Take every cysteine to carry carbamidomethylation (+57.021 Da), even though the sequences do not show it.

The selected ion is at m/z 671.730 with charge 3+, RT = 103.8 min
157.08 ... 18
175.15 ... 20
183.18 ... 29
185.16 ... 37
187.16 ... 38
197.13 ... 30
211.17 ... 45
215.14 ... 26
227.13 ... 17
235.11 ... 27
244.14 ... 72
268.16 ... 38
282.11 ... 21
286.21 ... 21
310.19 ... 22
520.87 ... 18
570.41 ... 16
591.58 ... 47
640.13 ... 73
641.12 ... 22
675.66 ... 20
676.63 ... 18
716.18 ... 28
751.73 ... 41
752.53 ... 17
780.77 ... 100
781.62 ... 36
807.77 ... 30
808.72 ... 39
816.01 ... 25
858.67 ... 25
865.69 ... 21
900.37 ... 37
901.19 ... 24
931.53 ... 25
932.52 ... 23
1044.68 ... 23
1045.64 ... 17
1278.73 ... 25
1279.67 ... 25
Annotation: 244.14 y2 +PK, 716.18 y13²⁺, 751.73 y14²⁺ +A, 807.77 y15²⁺ +L, 900.37 y17²⁺ +AL, 215.14 b2 +IT, 286.21 b3 +A, 227.13 y2-NH3, 197.13 b2-H2O, 268.16 b3-H2O, 187.16 a2
Potential peptides:
1) ITALLAGVDSIREVIAFPK 90%
Molecular formula: C93H157N23O26; Share of listed intensity explained: 31%; Protein match: Aspartate--tRNA(Asp/Asn) ligase (aspS, A0QWN3); Taxon: Mycolicibacterium smegmatis; Observed mass: 2012.168 Da

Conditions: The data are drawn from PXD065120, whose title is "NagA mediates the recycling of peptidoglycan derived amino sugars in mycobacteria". Sample origin: Mycolicibacterium smegmatis. Cells grown in 7H9 to OD600 0.8, lysed by lysozyme, bead-beating and sonication; proteins run briefly on SDS-PAGE, in-gel trypsin digestion; nanoLC on Orbitrap Fusion, HCD, label-free. The sample: material: whole cells; medium: Middlebrook 7H9; time: mid-exponential phase (OD600 0.8); genotype: wild type. Protease: trypsin. Acquired on Orbitrap Fusion. Expect fragment mass errors of up to 0.5 m/z.